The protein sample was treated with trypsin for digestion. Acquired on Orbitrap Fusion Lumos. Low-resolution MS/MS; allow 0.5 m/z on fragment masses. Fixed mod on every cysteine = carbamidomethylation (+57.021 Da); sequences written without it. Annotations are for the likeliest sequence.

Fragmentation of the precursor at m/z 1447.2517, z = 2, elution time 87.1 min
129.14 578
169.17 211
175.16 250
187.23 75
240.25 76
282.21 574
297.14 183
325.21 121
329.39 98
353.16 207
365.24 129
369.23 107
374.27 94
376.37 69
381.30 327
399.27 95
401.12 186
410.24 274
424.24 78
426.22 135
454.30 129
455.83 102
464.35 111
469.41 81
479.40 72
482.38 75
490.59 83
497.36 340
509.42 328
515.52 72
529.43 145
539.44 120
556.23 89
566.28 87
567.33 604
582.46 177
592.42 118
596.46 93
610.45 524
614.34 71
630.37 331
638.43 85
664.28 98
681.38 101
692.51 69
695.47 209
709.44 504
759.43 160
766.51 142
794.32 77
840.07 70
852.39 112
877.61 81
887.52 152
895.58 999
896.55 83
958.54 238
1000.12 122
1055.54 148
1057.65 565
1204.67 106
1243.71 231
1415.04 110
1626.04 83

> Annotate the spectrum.
175.16 y1 +R; 529.43 y5; 630.37 y6 +T; 759.43 y7 +E; 887.52 y8 +Q; 958.54 y9 +A; 1057.65 y10 +V; 1243.71 y12 +AD; 1626.04 y16; 1000.12 y19 2+ +PEM(ox); 329.39 b3 +AEK; 426.22 b4 +P; 497.36 b5 +A; 610.45 b6 +I; 709.44 b7 +V; 766.51 b8 +G; 895.58 b9 +E; 454.30 y4-H2O; 1055.54 y20-H2O 2+; 479.40 b5-H2O; 592.42 b6-H2O; 692.51 b7-NH3; 877.61 b9-H2O; 469.41 a5; 582.46 a6; 681.38 a7; 896.55 b9 13C

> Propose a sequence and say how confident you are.
AEKPAIVGEPEM(ox)PATIADVAQETGALLR
Probability: 99%
Alternatives: n/a

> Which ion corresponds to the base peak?
Ion: b9. m/z: 895.58. Corresponds to the first 9 residues (AEKPAIVGE), charge 1+.

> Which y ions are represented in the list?
y1, y5, y6, y7, y8, y9, y10, y12, y16 and y19.

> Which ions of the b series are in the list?
b3, b4, b5, b6, b7, b8 and b9.

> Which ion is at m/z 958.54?
Assignment for m/z 958.54: y9, i.e. the last 9 residues (AQETGALLR), charge 1+.